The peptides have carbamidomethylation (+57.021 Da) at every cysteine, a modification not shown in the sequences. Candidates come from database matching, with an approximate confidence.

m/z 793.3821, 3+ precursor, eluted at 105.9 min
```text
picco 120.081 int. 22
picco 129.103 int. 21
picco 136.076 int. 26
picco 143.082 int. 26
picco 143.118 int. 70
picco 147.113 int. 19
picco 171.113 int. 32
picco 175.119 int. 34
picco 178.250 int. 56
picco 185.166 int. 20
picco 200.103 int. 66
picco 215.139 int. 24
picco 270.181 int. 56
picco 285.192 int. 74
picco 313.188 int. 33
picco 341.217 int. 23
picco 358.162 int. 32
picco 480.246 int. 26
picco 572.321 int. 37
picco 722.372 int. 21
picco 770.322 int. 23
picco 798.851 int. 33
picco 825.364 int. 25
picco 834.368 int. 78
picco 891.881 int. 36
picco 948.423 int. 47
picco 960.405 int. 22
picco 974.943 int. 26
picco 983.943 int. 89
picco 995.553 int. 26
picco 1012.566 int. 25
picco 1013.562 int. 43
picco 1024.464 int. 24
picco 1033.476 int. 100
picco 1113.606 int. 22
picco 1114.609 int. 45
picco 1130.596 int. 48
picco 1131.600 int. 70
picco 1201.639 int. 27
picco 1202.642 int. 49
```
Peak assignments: nothing assigned
Proposed peptide: no peptide assigned

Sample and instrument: The origin of the sample is Moorella thermoacetica ATCC 39073. Experimental condition: strain: ATCC 39073. Enzymatic digestion was performed using trypsin. Instrument: Orbitrap Fusion Lumos (fragmentation by HCD).